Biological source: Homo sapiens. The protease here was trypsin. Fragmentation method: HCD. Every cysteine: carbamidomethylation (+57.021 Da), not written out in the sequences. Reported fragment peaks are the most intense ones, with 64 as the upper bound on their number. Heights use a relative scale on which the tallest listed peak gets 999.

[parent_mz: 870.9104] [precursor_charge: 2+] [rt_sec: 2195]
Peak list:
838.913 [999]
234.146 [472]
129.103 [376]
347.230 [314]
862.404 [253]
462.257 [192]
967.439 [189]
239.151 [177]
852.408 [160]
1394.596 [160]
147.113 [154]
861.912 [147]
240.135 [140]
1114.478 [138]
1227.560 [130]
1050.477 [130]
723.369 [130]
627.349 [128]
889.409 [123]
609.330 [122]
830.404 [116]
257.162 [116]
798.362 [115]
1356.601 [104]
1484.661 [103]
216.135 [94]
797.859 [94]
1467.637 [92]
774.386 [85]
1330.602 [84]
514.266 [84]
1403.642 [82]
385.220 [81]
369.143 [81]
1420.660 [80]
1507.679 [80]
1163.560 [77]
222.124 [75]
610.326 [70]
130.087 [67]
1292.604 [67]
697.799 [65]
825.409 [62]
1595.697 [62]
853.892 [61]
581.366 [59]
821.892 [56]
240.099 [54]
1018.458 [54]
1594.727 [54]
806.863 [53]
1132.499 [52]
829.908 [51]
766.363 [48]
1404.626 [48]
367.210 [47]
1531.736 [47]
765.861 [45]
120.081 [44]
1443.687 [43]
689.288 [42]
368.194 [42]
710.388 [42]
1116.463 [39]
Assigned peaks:
| m/z | ion |
|---|---|
| 147.113 | y1+ |
| 234.146 | y2+ |
| 347.230 | y3+ |
| 462.257 | y4+ |
| 609.330 | y5+ |
| 723.369 | y6+ |
| 852.408 | y7+ |
| 967.439 | y8+ |
| 1114.478 | y9+ |
| 1227.560 | y10+ |
| 1356.601 | y11+ |
| 1484.661 | y12+ |
| 806.863 | y13++ |
| 257.162 | b2+ |
| 385.220 | b3+ |
| 514.266 | b4+ |
| 627.349 | b5+ |
| 774.386 | b6+ |
| 889.409 | b7+ |
| 1018.458 | b8+ |
| 1132.499 | b9+ |
| 1394.596 | b11+ |
| 697.799 | b11++ |
| 1507.679 | b12+ |
| 797.859 | b13++ |
| 129.103 | y1-H2O+ |
| 130.087 | y1-NH3+ |
| 216.135 | y2-H2O+ |
| 1050.477 | y9-CH4SO+ |
| 1163.560 | y10-CH4SO+ |
| 1292.604 | y11-CH4SO+ |
| 1420.660 | y12-CH4SO+ |
| 1467.637 | y12-NH3+ |
| 1595.697 | y13-NH3+ |
| 239.151 | b2-H2O+ |
| 240.135 | b2-NH3+ |
| 367.210 | b3-H2O+ |
| 368.194 | b3-NH3+ |
| 610.326 | b5-NH3+ |
| 710.388 | b6-CH4SO+ |
| 825.409 | b7-CH4SO+ |
| 1330.602 | b11-CH4SO+ |
| 689.288 | b11-NH3++ |
| 1443.687 | b12-CH4SO+ |
| 838.913 | p-CH4SO++ |
| 861.912 | p-H2O++ |
| 862.404 | p-NH3++ |
| 120.081 | imm(F) |
| 798.362 | b13++ isotope |
Rank 1: KQQELM(+15.99)DENFDLSK
Confidence: 0.99
Could also be: none in contention
Elemental formula: C73H117N19O28S | Precursor mass error: +1.5 ppm | Matched intensity: 88% | Protein: Calcium-binding and coiled-coil domain-containing protein 2 (CALCOCO2, Q13137) | Protein positions: 299-312 | Organism: Homo sapiens | Neutral mass: 1739.806 Da | Residues the ladder does not order: none